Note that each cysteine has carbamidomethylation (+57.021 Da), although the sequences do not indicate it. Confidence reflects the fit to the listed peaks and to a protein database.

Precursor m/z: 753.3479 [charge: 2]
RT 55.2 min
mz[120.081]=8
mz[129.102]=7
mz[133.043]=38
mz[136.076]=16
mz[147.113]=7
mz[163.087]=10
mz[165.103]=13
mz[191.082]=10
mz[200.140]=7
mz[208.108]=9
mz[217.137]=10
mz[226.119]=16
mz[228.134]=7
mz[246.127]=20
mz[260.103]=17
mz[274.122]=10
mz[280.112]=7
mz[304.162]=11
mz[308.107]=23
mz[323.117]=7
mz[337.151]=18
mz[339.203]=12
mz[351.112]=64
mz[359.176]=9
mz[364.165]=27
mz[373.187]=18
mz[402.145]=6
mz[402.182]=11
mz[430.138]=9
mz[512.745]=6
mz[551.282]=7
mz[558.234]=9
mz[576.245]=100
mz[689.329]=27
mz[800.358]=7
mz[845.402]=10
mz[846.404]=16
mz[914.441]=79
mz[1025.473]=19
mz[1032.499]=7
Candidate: [Carbamyl]-FCIQPQLPDGCK - very strong
Calculated mass: 1504.6803 Da; Share of listed intensity explained: 72%; Cleavages seen: 7 of 11; Source protein: Receptor-type tyrosine-protein phosphatase epsilon (PTPRE, P23469); Residues: 277-288; Species: Homo sapiens; Residues the ladder does not order: I3-Q4, P5-Q6, P8-D9, G10-C11
Matched peaks: imm(F) (120.081), y1-H2O (129.102), imm(C(cam)) (133.043), y1 (147.113), a1 (163.087), b1 (191.082), internal QP (226.119), internal CI-CO (246.127), internal CI (274.122), a2 (323.117), internal IQP (339.203), b2 (351.112), y3 (364.165), internal CIQ (402.182), internal PDGC (430.138), y9-H2O 2+ (512.745), internal PQLPD (551.282), y5-H2O (558.234), y5 (576.245), y6 (689.329), y7-NH3 (800.358), y8 (914.441), y9-NH3 (1025.473)

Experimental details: Organism: Homo sapiens. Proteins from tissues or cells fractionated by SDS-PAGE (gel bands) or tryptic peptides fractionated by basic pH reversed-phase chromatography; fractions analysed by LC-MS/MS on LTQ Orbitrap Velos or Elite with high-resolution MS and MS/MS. Sample details: clinical group: histologically normal; time: adult; material: monocytes; extract: basic reversed-phase peptide fractionation; method: basic reversed-phase fractionation, LTQ Orbitrap Elite; fraction: 15. Proteins were digested with trypsin. Fragmentation used: HCD.